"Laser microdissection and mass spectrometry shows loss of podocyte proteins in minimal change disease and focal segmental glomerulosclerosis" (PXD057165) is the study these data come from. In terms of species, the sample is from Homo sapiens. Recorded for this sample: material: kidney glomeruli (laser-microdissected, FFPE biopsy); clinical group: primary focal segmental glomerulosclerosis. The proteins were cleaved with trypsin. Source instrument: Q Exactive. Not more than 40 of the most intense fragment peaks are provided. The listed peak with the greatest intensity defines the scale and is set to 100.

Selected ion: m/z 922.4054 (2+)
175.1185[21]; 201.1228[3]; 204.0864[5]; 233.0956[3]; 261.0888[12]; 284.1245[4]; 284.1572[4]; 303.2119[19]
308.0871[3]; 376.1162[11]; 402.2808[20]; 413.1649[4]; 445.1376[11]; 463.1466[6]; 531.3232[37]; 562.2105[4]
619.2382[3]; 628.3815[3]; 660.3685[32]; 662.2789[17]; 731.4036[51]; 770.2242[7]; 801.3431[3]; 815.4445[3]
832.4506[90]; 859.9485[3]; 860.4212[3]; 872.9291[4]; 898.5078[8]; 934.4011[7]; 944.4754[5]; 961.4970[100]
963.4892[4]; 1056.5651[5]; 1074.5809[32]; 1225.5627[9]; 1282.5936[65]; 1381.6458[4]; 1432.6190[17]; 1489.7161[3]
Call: MEDSVGC(triox)LETAEEVKR (0.90)
Mods: trioxidation on C7
Molecular formula: C72H122N20O32S2
Calculated monoisotopic mass: 1842.7975 Da
Share of listed intensity explained: 85%
Cleavages seen: 14 of 15
Source protein: Myosin-9 (MYH9, P35579)
Residues: 1373-1388
Observed mass: 1842.796 Da
Annotated peaks:
175.1185[21] (y1); 201.1228[3] (none); 204.0864[5] (none); 233.0956[3] (a2); 261.0888[12] (b2); 284.1245[4] (none); 284.1572[4] (none); 303.2119[19] (y2)
308.0871[3] (none); 376.1162[11] (b3); 402.2808[20] (y3); 413.1649[4] (none); 445.1376[11] (b4-H2O); 463.1466[6] (b4); 531.3232[37] (y4); 562.2105[4] (b5)
619.2382[3] (b6); 628.3815[3] (none); 660.3685[32] (y5); 662.2789[17] (none); 731.4036[51] (y6); 770.2242[7] (b7); 801.3431[3] (none); 815.4445[3] (none)
832.4506[90] (y7); 859.9485[3] (none); 860.4212[3] (none); 872.9291[4] (none); 898.5078[8] (none); 934.4011[7] (none); 944.4754[5] (y8-NH3); 961.4970[100] (y8)
963.4892[4] (none); 1056.5651[5] (y9-H2O); 1074.5809[32] (y9); 1225.5627[9] (y10); 1282.5936[65] (y11); 1381.6458[4] (y12); 1432.6190[17] (none); 1489.7161[3] (none)